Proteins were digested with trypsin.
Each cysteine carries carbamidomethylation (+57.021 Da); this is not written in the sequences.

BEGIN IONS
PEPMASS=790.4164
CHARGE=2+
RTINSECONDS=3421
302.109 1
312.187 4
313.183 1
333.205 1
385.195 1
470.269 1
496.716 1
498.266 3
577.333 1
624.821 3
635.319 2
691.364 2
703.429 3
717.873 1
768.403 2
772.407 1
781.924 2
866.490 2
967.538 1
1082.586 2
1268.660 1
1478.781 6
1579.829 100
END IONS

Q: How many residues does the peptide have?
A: Residues: 13.

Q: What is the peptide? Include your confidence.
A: TPIWDTYKEIVSK (very high)

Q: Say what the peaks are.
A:
333.205,y3
703.429,y6
866.490,y7
967.538,y8
1268.660,y10
691.364,y11(2+)
1478.781,y12
312.187,b3
498.266,b4
470.269,a4
1579.829,parent

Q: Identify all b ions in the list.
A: b3 and b4.

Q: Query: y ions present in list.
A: y3, y6, y7, y8, y10, y11 and y12.